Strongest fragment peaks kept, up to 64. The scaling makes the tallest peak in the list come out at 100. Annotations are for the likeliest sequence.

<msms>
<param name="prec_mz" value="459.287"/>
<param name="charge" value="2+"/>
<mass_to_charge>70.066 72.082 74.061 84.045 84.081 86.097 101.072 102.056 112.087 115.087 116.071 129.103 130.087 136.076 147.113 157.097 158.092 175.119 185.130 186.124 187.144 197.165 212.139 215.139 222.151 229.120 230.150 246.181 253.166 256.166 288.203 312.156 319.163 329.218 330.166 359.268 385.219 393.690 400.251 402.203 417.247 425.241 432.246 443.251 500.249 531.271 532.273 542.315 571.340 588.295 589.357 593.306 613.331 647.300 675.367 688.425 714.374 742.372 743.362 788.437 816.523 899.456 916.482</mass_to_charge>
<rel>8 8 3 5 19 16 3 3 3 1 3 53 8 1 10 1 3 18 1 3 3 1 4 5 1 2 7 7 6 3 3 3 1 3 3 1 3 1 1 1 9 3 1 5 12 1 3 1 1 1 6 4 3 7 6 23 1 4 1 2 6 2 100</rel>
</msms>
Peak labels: 147.113 is y1 | 246.181 is y2 | 359.268 is y3 | 589.357 is y5 | 688.425 is y6 | 816.523 is y7 | 230.150 is b2 | 329.218 is b3 | 129.103 is y1-18 | 130.087 is y1-17 | 571.340 is y5-18 | 400.251 is y7-17^2 | 212.139 is b2-18 | 74.061 is a1 | 312.156 is internal VET-18 | 330.166 is internal VET | 443.251 is internal VETI | 72.082 is immonium V | 84.045 is immonium E-18 | 84.081 is immonium K-17 | 86.097 is immonium L/I | 102.056 is immonium E
Peptide candidates:
* TKVETIVK: high
Mods: none | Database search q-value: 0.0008 | Measured neutral mass: 916.559 Da

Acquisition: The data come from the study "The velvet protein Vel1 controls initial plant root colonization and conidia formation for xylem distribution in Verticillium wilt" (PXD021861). Source species: Verticillium dahliae JR2. The sample: strain: JR2; material: mycelium; medium: potato dextrose medium; time: 72 h growth; extract: GFP-Trap affinity pull-down. The enzyme used for digestion was trypsin. Instrument = Q Exactive HF. The software merged each recognised isotope cluster into one peak at charge 1.